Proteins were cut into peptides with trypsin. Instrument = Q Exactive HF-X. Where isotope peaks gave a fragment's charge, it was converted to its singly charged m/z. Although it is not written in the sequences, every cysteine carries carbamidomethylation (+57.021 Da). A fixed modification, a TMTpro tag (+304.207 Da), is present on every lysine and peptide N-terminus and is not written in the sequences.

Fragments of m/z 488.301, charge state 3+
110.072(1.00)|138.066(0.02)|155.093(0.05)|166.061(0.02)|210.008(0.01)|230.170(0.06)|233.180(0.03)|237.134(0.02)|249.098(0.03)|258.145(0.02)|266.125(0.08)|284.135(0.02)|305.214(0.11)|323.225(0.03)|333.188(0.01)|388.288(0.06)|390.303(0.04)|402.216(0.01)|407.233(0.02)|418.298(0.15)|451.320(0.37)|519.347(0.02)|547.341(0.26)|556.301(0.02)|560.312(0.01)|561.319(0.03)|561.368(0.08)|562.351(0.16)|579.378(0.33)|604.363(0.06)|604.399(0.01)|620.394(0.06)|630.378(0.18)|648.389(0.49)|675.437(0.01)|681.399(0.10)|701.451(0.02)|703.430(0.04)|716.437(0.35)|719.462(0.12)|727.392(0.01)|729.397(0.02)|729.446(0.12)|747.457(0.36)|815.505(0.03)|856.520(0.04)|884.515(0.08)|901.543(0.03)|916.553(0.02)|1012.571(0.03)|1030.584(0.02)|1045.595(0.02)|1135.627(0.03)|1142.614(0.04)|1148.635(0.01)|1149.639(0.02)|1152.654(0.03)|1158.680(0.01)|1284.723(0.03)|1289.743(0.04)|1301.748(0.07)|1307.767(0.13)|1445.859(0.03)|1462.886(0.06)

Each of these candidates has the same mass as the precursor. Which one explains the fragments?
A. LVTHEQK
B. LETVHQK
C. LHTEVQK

B
Counting the matched b and y ions gives 6 for A, 12 for B and 6 for C.

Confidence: near certain
Peak identities: immonium H at 110.072, internal VH at 237.134, internal HQ at 266.125, cleaved tag at 305.214, a1 at 390.303, b1 at 418.298, y1 at 451.320, a2 at 519.347, b2 at 547.341, y2-H2O at 561.368, y2-NH3 at 562.351, y2 at 579.378, a3 at 620.394, b3-H2O at 630.378, b3 at 648.389, y3 at 716.437, a4 at 719.462, b4-H2O at 729.446, b4 at 747.457, y4 at 815.505, a5 at 856.520, b5 at 884.515, y5 at 916.553, b6 at 1012.571, y6 at 1045.595, prec at 1462.886